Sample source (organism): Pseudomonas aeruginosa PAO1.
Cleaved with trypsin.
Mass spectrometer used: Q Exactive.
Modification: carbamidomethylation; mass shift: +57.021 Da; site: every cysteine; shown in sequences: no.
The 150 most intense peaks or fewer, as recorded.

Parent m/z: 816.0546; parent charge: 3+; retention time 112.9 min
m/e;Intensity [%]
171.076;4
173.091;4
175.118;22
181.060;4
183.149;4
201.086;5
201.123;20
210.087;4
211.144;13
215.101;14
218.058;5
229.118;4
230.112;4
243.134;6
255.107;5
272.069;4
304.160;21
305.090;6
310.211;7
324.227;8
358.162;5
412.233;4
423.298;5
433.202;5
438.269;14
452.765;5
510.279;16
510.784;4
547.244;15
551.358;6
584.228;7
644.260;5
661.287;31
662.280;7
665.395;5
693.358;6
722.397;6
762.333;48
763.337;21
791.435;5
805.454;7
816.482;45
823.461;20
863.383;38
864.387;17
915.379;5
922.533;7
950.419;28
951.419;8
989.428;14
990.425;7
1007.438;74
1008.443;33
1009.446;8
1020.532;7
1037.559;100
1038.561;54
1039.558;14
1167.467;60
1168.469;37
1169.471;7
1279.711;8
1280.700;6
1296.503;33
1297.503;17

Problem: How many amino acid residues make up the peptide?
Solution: Residue count: 22.

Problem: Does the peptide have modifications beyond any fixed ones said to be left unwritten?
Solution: No reportable modification.

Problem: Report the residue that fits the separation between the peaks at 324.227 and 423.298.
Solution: The match is valine (V): gap 99.071, residue mass 99.068.

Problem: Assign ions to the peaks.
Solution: 175.118 is y1 | 183.149 is a2 | 201.123 is TV internal | 211.144 is b2 | 215.101 is VD internal | 218.058 is CG internal | 229.118 is DI internal | 243.134 is IE internal | 304.160 is y2 | 305.090 is CGS internal | 310.211 is PLV internal | 324.227 is b3 | 358.162 is DIE internal | 423.298 is b4 | 433.202 is y3 | 438.269 is PLVQ internal | 547.244 is y4 | 551.358 is b5 | 584.228 is y10(2+) | 644.260 is y5-NH3 | 661.287 is y5 | 665.395 is b6 | 762.333 is y6 | 763.337 is y6 isotope | 805.454 is b8-H2O | 823.461 is b8 | 863.383 is y7 | 864.387 is y7 isotope | 922.533 is b9 | 950.419 is y8 | 951.419 is y8 isotope | 989.428 is y9-H2O | 990.425 is y9-H2O isotope | 1007.438 is y9 | 1008.443 is y9 isotope | 1009.446 is y9 2nd isotope | 1020.532 is b10-NH3 | 1037.559 is b10 | 1038.561 is b10 isotope | 1039.558 is b10 2nd isotope | 1167.467 is y10 | 1168.469 is y10 isotope | 1169.471 is y10 2nd isotope | 1296.503 is y11 | 1297.503 is y11 isotope

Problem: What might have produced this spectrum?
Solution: IPLVQNGTVDIECGSTTNNEER [99%]

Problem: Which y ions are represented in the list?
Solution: y1, y2, y3, y4, y5, y6, y7, y8, y9, y10 and y11.

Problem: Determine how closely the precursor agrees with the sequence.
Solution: The mass error is -0.9 ppm, as the calculated m/z is 816.0553.

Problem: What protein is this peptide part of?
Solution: L-glutamate/L-aspartate-binding protein (PA1342, Q9I402), residues 97 to 118.

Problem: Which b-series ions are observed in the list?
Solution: b2, b3, b4, b5, b6, b8, b9 and b10.